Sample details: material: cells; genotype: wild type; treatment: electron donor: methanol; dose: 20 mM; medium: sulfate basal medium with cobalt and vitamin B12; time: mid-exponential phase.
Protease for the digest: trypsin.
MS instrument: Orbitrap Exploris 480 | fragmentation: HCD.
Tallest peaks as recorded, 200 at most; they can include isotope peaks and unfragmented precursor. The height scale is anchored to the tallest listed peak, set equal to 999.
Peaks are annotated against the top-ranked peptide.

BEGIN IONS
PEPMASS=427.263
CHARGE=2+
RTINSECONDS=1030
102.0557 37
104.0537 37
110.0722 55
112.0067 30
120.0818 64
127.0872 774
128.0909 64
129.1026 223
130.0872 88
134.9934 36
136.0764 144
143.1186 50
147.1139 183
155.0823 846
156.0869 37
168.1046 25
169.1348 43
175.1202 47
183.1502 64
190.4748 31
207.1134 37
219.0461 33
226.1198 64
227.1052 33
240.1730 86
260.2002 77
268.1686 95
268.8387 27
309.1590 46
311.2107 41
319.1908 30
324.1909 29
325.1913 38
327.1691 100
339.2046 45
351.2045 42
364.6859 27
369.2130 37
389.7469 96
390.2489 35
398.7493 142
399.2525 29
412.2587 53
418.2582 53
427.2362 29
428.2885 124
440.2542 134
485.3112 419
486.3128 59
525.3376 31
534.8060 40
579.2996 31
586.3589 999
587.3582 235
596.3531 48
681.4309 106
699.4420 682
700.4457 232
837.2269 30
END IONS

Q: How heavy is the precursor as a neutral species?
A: A neutral mass of 852.511 Da follows from (m/z − 1.00728) × 2.

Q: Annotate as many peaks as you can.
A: 127.0872 = a2+; 128.0909 = a2+ isotope; 129.1026 = y1-H2O+; 130.0872 = y1-NH3+; 147.1139 = y1+; 155.0823 = b2+; 156.0869 = b2+ isotope; 226.1198 = internal GPA; 240.1730 = a3+; 260.2002 = y2+; 268.1686 = b3+; 327.1691 = internal TGPA; 339.2046 = internal GPAI; 351.2045 = b4-H2O+; 369.2130 = b4+; 389.7469 = y8-H2O++; 390.2489 = y8-H2O++ isotope; 398.7493 = y8++; 399.2525 = y8++ isotope; 418.2582 = p-H2O++; 485.3112 = y5+; 486.3128 = y5+ isotope; 586.3589 = y6+; 587.3582 = y6+ isotope; 681.4309 = y7-H2O+; 699.4420 = y7+; 700.4457 = y7+ isotope

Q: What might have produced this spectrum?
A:
1. GPLTGPAIK | 0.99

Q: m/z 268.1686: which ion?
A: The ion at m/z 268.1686 is b3+, corresponding to the first 3 residues (GPL), charge 1+.

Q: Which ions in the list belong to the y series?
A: y1, y2, y5, y6, y7 and y8.

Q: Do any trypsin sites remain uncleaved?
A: No missed cleavages.

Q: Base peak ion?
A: At m/z 586.3589 the ion is y6+, which denotes the last 6 residues (TGPAIK), charge 1+.